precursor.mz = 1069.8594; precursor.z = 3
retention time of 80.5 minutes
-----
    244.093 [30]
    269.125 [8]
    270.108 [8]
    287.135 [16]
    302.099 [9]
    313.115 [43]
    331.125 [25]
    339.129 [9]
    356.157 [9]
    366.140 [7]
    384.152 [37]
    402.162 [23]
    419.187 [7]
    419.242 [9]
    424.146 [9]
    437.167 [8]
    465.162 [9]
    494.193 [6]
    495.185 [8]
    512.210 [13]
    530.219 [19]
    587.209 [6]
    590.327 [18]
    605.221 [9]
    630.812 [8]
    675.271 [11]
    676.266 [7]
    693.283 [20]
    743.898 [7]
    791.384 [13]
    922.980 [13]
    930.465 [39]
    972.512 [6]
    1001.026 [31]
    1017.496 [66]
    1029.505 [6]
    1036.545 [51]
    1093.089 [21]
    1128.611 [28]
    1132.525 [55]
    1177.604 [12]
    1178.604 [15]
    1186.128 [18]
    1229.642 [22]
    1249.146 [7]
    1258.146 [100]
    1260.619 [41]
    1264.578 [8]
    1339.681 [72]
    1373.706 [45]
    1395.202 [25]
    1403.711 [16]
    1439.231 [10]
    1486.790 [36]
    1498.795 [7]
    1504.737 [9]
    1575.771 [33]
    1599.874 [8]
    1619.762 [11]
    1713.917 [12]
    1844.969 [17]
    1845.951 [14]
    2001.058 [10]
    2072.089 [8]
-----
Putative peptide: DGASAQYGSDAIAGVMNIILKDSPNEGSATVR, very high, 99%
PTMs: none
Elemental formula: C134H219N39O50S
Monoisotopic mass: 3206.5514 Da
Mass error: +1.6 ppm
Matched intensity: 82%
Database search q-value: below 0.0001
Observed mass: 3206.556 Da
Matched peaks: 590.327: y(6)+; 930.465: y(9)+ +PNE; 1017.496: y(10)+ +S; 1132.525: y(11)+ +D; 1260.619: y(12)+ +K; 630.812: y(12)++; 1373.706: y(13)+ +L; 1486.790: y(14)+ +I; 743.898: y(14)++; 1599.874: y(15)+ +I; 1713.917: y(16)+ +N; 1844.969: y(17)+ +M; 922.980: y(17)++; 972.512: y(18)++ +V; 2001.058: y(19)+ +G; 1001.026: y(19)++; 2072.089: y(20)+ +A; 1036.545: y(20)++; 1093.089: y(21)++ +I; 1128.611: y(22)++ +A; 1186.128: y(23)++ +D; 1229.642: y(24)++ +S; 1258.146: y(25)++ +G; 1339.681: y(26)++ +Y; 1403.711: y(27)++ +Q; 1439.231: y(28)++ +A; 244.093: b(3)+ +DGA; 331.125: b(4)+ +S; 402.162: b(5)+ +A; 530.219: b(6)+ +Q; 693.283: b(7)+ +Y; 1177.604: y(23)-NH3++; 1249.146: y(25)-H2O++; 1395.202: y(27)-NH3++; 313.115: b(4)-H2O+; 384.152: b(5)-H2O+; 512.210: b(6)-H2O+; 675.271: b(7)-H2O+; 269.125: internal SAQ-H2O; 287.135: internal SAQ

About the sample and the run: The sample comes from Maribacter sp. MAR_2009_72. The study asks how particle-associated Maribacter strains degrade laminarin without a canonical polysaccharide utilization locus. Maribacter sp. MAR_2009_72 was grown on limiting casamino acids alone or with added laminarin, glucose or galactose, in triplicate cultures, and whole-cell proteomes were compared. Conditions of this sample: strain: MAR_2009_72 (DSM 29384); material: cells; medium: HaHa_100V with 0.3 g/L casamino acids; treatment: galactose; dose: 2 g/L; time: harvest at OD600 0.25. The digesting enzyme was trypsin. Fragment spectra were generated by HCD and measured on Q Exactive HF.